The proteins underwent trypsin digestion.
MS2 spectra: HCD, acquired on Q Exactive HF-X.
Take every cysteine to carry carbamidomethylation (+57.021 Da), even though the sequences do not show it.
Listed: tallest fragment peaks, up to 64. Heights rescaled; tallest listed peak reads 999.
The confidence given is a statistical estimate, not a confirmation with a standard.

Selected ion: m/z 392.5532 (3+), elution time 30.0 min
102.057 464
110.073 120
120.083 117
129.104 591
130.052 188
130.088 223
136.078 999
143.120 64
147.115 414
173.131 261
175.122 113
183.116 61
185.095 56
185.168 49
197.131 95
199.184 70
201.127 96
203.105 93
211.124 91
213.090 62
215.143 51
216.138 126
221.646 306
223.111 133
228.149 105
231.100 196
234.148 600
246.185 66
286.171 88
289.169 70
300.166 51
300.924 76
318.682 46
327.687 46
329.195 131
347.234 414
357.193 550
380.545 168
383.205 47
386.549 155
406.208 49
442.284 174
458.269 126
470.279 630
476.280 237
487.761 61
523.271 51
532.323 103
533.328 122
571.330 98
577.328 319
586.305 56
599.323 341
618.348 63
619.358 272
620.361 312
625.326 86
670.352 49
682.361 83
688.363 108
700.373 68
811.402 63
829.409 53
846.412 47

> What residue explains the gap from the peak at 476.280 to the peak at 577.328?
The spacing comes out at 101.048. That corresponds to threonine (T), residue mass 101.048.

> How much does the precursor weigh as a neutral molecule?
Neutral mass = 3 × (m/z − 1.00728) = 1174.638 Da.

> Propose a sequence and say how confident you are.
ARELETEISK
Confidence in the match: very high, 99%
Runners-up: none close

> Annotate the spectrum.
- 102.06: imm. E
- 129.10: y1-18
- 130.09: y1-17
- 147.12: y1
- 173.13: int IS-28
- 183.12: int IS-18
- 201.13: int IS
- 203.11: int ET-28
- 211.12: b2-17
- 213.09: int ET-18
- 216.14: y2-18
- 228.15: b2
- 231.10: int ET
- 234.15: y2
- 289.17: y5(2+)
- 300.17: b5(2+)
- 329.20: a3
- 347.23: y3
- 357.19: b3
- 386.55: parent-18(3+)
- 406.21: b7-18(2+)
- 442.28: a4
- 458.27: y4-18
- 470.28: b4
- 476.28: y4
- 571.33: a5
- 577.33: y5
- 599.32: b5
- 682.36: b6-18
- 688.36: y6-18
- 700.37: b6
- 811.40: b7-18

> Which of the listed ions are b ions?
b2, b3, b4, b5 and b6.

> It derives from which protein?
Ribonucleoside-diphosphate reductase (CNY62_10775, A0A1D2L5W9, Brochothrix thermosphacta), residues 348 to 357 (shared; other genes: 1).